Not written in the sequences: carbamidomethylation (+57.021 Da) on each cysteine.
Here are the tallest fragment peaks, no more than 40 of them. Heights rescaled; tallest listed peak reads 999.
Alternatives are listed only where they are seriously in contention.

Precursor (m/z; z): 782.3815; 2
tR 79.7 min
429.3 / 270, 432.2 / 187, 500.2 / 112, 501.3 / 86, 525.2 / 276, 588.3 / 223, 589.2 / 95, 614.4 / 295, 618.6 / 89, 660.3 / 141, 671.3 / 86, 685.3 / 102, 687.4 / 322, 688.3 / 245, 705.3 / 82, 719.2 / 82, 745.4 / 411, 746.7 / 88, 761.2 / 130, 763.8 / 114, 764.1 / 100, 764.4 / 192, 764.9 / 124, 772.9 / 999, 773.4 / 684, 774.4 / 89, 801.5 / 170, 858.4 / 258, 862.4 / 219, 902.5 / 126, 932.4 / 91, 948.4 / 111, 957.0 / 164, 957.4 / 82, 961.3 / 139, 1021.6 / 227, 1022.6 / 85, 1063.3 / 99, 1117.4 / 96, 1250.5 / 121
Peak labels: 429.3 -> y5; 500.2 -> y6; 525.2 -> b5-NH3; 614.4 -> y7; 687.4 -> b6-H2O; 705.3 -> b6; 745.4 -> y8; 772.9 -> prec-H2O++; 858.4 -> y9; 932.4 -> b8-NH3; 1021.6 -> y10; 1022.6 -> y10 iso1; 1117.4 -> b10-NH3; 1250.5 -> y12
Hits:
* QALNDYLMNAGPGAK with an M+1 precursor 90%
Calculated mass: 1561.7559 Da
Bond coverage: 7 of 14
Measured neutral mass: 1562.748 Da (M+1 peak)
Residues whose order the peaks leave open: Q1-L3, N4-D5, G11-K15

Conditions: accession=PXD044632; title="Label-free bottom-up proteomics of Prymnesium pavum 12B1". Taxon: Prymnesium parvum. Recorded for this sample: strain: 12B1; material: lyophilized cell pellet; extract: tryptic peptides (urea/SDS lysate). Cleavage enzyme: trypsin. Acquisition: CID on Orbitrap Fusion. Fragment m/z values are accurate only to about 0.5.